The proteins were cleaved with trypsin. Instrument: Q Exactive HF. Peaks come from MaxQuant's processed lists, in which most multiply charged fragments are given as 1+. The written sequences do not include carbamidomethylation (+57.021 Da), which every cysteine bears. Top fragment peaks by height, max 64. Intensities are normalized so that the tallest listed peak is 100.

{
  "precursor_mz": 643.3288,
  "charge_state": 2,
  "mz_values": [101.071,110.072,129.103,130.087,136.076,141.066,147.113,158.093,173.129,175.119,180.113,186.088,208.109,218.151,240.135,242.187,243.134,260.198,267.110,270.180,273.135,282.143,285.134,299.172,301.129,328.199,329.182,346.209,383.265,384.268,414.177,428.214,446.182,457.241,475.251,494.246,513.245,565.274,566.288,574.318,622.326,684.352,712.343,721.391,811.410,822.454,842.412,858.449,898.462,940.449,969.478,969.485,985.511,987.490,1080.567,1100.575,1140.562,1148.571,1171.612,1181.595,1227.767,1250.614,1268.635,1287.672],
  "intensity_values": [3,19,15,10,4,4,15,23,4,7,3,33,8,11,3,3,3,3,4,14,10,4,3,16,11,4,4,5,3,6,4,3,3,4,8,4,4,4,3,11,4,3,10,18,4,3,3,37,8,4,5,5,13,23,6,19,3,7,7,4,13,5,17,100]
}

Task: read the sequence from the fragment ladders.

Charge 2+ and m/z 643.3288 put the neutral mass of the precursor at 1284.643 Da.

y ladder, read from the C-terminal end, beginning with water plus a proton (19.018):
y1 147.113: +128.095 = K
y2 218.151: +71.038 = A
y3 346.209: +128.058 = Q
y4 475.251: +129.042 = E
y5 574.318: +99.067 = V
y6 721.391: +147.073 = F
y7 858.449: +137.058 = H
y8 987.490: +129.041 = E
y9 1100.575: +113.085 = L/I
y10 1171.612: +71.037 = A
From the final y ion to the full peptide (MH+): 114.04 = N

Beginning at a proton (1.007), read the b ions from the N-terminus:
b2 186.088: +185.081 = a gap that fits A + N, or G + Q (order open)
b3 299.172: +113.084 = L/I
b4 428.214: +129.042 = E
b5 565.274: +137.060 = H
b6 712.343: +147.069 = F
b7 811.410: +99.067 = V
b8 940.449: +129.039 = E
(MH+ - H2O) less the final b ion: 327.19 = an unresolved gap

Assigned peptide NAIEHFVEQAK, theoretical mass 1284.646 Da. These steps cannot tell L from I.

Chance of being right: 99%
What each peak is:
147.113	y1
218.151	y2
346.209	y3
475.251	y4
574.318	y5
721.391	y6
858.449	y7
987.490	y8
494.246	y8²⁺
1100.575	y9
1171.612	y10
186.088	b2
299.172	b3
428.214	b4
565.274	b5
712.343	b6
811.410	b7
940.449	b8
129.103	y1-H2O
130.087	y1-NH3
328.199	y3-H2O
329.182	y3-NH3
457.241	y4-H2O
969.478	y8-H2O
282.143	b3-NH3
158.093	a2
243.134	int IE
267.110	int EH
285.134	int HF
414.177	int EHF
513.245	int EHFV
101.071	Q immonium
110.072	H immonium